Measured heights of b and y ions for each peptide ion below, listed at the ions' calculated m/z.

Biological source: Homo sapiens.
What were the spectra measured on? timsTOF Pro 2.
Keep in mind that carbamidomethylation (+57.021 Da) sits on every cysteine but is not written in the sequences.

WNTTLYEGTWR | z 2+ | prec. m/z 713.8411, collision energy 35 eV
301.130	516	b_2
361.198	206	y_2
402.177	214	b_3
462.246	373	y_3
503.225	460	b_4
519.267	943	y_4
616.309	254	b_5
648.310	809	y_5
811.373	999	y_6
924.457	555	y_7
1025.505	436	y_8
1126.553	278	y_9
1240.596	95	y_10
1252.563	230	b_10

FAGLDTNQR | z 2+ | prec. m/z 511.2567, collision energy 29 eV
219.113	279	b_2
276.134	490	b_3
417.220	112	y_3
504.245	175	b_5
518.268	405	y_4
633.295	999	y_5
719.336	99	b_7
746.379	351	y_6
803.401	959	y_7
874.438	333	y_8

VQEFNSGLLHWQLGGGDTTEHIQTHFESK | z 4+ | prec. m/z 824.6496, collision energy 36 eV
228.134	671	b_2
357.177	699	b_3
363.187	785	y_3
504.245	385	b_4
510.256	757	y_4
563.288	757	b_10^2
563.786	585	y_9^2
618.288	785	b_5
628.307	785	y_10^2
647.315	528	y_5
705.320	999	b_6
748.362	157	y_6
762.342	557	b_7
815.379	585	y_14^2
872.400	485	y_16^2
875.426	143	b_8
876.421	485	y_7
928.942	557	y_17^2
989.505	371	y_8
992.972	143	y_18^2
1086.011	342	y_19^2
1154.043	514	b_21^2

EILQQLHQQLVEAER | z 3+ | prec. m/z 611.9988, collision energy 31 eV
243.134	263	b_2
356.218	473	b_3
375.199	631	y_3
495.772	252	b_8^2
504.241	641	y_4
555.289	915	y_9^2
603.310	915	y_5
611.831	631	y_10^2
612.335	410	b_5
616.343	105	b_10^2
675.860	568	y_11^2
716.394	904	y_6
739.889	736	y_12^2
796.431	999	y_13^2
844.452	536	y_7
972.511	105	y_8
1109.570	105	y_9

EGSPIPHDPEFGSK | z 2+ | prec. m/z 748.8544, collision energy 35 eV
274.103	338	b_3
371.156	621	b_4
438.235	513	y_4
484.240	635	b_5
664.330	999	y_6
779.357	364	y_7
833.379	297	b_8
916.416	297	y_8
1013.469	310	y_9

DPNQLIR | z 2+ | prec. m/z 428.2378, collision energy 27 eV
288.203	352	y_2
401.287	514	y_3
455.188	246	b_4
529.346	633	y_4
568.273	169	b_5
643.389	999	y_5
740.441	162	y_6

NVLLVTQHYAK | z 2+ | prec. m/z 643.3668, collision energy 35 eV
214.119	539	b_2
327.203	999	b_3
440.287	749	b_4
518.272	460	y_4
539.355	289	b_5
646.331	276	y_5
747.378	315	y_6
846.447	710	y_7
959.531	394	y_8
1072.615	618	y_9

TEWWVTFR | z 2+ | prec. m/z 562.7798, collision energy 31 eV
231.098	522	b_2
417.177	186	b_3
423.235	515	y_3
522.303	738	y_4
603.256	246	b_4
708.383	999	y_5
894.462	343	y_6

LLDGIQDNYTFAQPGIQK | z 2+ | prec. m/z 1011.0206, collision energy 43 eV
227.175	183	b_2
275.171	83	y_2
342.202	516	b_3
399.224	383	b_4
445.277	100	y_4
512.308	682	b_5
542.330	999	y_5
640.366	333	b_6
670.388	100	y_6
741.425	216	y_7
755.393	100	b_7
888.494	100	y_8
989.541	200	y_9
1032.500	383	b_9
1266.648	92	y_11
1280.616	208	b_11

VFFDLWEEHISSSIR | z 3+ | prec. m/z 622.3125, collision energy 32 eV
247.144	609	b_2
288.203	562	y_2
394.213	640	b_3
462.267	734	y_4
509.239	905	b_4
529.267	437	y_9^2
549.299	624	y_5
622.307	656	y_10^2
662.383	328	y_6
678.849	983	y_11^2
736.362	593	y_12^2
799.442	531	y_7
808.403	390	b_6
809.897	999	y_13^2
883.431	624	y_14^2
1057.527	328	y_9

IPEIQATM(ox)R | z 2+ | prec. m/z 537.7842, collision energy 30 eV
340.187	789	b_3
423.202	403	y_3
494.239	666	y_4
622.298	999	y_5
652.366	631	b_6
735.382	859	y_6
864.424	771	y_7
961.477	403	y_8